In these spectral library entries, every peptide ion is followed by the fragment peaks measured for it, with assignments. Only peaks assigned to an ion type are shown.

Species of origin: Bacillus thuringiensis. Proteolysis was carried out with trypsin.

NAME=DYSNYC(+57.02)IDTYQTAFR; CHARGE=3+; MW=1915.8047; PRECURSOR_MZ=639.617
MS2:
120.082/13 <imm. F>
136.074/45 <imm. Y>
158.092/7 <y1-NH3>
175.119/19 <y1>
251.105/100 <a2>
279.098/14 <b2>
305.163/17 <y2-NH3>
322.188/14 <y2>
348.120/20 <b3-H2O>
393.224/17 <y3>
438.142/5 <int. NYC(+57.02)>
494.271/31 <y4>
785.394/9 <y6>
983.451/6 <y8-H2O>
1001.459/17 <y8>
1096.547/14 <y9-H2O>
P(correct): 0.98

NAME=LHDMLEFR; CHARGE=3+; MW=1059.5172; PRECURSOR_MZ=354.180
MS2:
102.055/4 <imm. E>
104.055/2 <imm. M>
110.071/12 <imm. H>
120.082/17 <imm. F>
158.093/8 <y1-NH3>
175.118/14 <y1>
215.140/2 <int. LE-CO>
217.115/1 <y3-H2O 2+>
223.156/7 <a2>
233.142/2 <b2-H2O>
243.138/1 <int. LE>
251.153/53 <b2>
253.096/26 <int. HD>
277.122/1 <int. EF>
305.161/11 <y2-NH3>
322.188/60 <y2>
348.169/16 <b3-H2O>
366.181/100 <b3>
384.138/4 <int. HDM>
433.226/25 <y3-H2O>
434.209/5 <y3-NH3>
451.233/42 <y3>
469.224/5 <a4>
497.220/14 <b4>
564.314/7 <y4>
582.314/2 <a5>
610.305/5 <b5>
P(correct): 0.99

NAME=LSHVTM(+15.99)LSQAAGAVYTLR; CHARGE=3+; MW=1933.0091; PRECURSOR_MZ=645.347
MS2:
101.071/10 <imm. Q>
110.073/25 <imm. H>
136.075/35 <imm. Y>
158.095/10 <y1-NH3>
173.131/6 <a2>
175.117/30 <y1>
198.086/9 <int. SQ-H2O>
216.100/13 <int. SQ>
228.136/9 <int. GAV>
271.142/7 <int. QAA>
271.177/16 <y2-NH3>
320.177/15 <b3-H2O>
338.184/34 <b3>
372.230/13 <y3-NH3>
389.255/12 <y3>
437.243/13 <b4>
520.282/13 <b5-H2O>
535.290/12 <y4-NH3>
538.290/14 <b5>
552.322/40 <y4>
621.340/9 <b6-CH4SO>
651.386/44 <y5>
667.313/11 <b6-H2O>
685.332/31 <b6>
722.420/31 <y6>
734.423/16 <b7-CH4SO>
779.428/100 <y7>
798.415/23 <b7>
850.479/52 <y8>
867.447/16 <y16 2+>
885.458/8 <b8>
921.517/48 <y9>
1032.565/11 <y10-NH3>
1049.574/11 <y10>
1084.539/8 <b10>
P(correct): 0.99

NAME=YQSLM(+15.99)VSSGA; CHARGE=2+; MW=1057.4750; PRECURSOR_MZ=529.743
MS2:
101.070/11 <imm. Q>
129.065/8 <y2-H2O>
136.076/100 <imm. Y>
147.075/82 <y2>
234.106/58 <y3>
264.135/9 <a2>
275.102/29 <b2-NH3>
292.130/64 <b2>
303.132/25 <y4-H2O>
316.131/18 <int. M(+15.99)VS-H2O>
321.142/30 <y4>
330.148/23 <int. SLM(+15.99)-H2O>
334.140/14 <int. M(+15.99)VS>
348.159/63 <int. SLM(+15.99)>
361.151/50 <b3-H2O>
379.160/29 <b3>
420.202/12 <y5>
464.247/9 <a4>
474.233/50 <b4-H2O>
492.244/30 <b4>
621.277/9 <b5-H2O>
639.278/11 <b5>
720.344/9 <b6-H2O>
721.324/7 <b6-NH3>
738.362/18 <b6>
P(correct): 0.99